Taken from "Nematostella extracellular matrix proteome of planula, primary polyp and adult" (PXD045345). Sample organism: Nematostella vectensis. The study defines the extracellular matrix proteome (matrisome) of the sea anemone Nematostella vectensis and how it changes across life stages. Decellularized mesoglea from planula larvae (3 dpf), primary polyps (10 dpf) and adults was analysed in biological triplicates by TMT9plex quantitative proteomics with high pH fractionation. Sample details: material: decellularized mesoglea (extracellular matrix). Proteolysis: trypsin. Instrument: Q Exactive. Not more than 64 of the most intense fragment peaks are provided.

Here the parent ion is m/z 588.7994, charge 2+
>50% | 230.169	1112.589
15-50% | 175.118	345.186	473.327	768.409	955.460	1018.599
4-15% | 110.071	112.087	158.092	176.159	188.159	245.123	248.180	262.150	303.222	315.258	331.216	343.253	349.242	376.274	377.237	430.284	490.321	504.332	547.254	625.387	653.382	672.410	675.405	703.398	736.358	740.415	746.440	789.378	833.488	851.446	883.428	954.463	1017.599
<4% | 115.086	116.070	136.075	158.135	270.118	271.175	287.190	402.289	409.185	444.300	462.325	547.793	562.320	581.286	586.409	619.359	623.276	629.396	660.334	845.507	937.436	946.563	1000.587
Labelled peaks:
* 175.118 = y1 +R
* 262.150 = y2 +S
* 409.185 = y3 +M[Oxidation]
* 377.237 = b1 +[TMT6plex]-F
* 490.321 = b2 +L
* 653.382 = b3 +Y
* 768.409 = b4 +D
* 158.092 = y1-NH3
* 245.123 = y2-NH3
* 345.186 = y3-CH4SO
* 623.276 = y5-CH4SO
* 736.358 = y6-CH4SO
* 851.446 = b5-CH4SO
* 349.242 = a1
* 462.325 = a2
* 625.387 = a3
* 740.415 = a4
* 112.087 = Imm-R-NH3
* 136.075 = Imm-Y
* 230.169 = cleaved tag
Assignment: [TMT6plex]-FLYDM[Oxidation]SR, probability 0.98
Modifications: a TMT 6/10/11-plex tag on the N-terminus and oxidation on M5
Formula: C50[13C]4H82N11[15N]O15S
Calculated monoisotopic mass: 1175.5848 Da
Error: -0.5 ppm
Explained intensity: 37%
Bonds covered: 6 of 6
Protein's organism: Nematostella vectensis
Measured neutral mass: 1175.584 Da
Residues the ladder does not order: none